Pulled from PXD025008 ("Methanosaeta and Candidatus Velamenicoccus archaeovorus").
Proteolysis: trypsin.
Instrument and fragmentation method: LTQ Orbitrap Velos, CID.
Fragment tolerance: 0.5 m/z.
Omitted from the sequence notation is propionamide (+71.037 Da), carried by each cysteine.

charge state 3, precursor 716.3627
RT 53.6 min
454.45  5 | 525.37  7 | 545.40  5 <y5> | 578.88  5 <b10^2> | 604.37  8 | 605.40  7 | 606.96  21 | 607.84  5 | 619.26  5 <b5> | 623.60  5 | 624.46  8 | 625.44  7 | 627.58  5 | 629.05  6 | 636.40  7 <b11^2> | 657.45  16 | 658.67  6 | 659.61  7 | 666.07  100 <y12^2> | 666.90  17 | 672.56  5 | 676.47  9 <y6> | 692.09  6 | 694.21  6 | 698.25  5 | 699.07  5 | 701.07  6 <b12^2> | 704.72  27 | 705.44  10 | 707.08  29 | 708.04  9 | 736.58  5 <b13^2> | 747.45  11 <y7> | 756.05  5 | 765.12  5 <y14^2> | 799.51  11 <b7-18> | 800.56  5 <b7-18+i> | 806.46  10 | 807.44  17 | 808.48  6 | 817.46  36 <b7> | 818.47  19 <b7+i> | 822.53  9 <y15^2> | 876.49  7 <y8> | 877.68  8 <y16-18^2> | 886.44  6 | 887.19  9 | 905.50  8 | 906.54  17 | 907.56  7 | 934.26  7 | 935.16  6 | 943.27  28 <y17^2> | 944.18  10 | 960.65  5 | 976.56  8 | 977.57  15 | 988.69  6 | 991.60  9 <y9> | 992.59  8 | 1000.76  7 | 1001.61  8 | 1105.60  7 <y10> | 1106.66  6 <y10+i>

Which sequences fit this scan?
FDLKDPTPQNDEAMTIAIK (almost certain, 99%)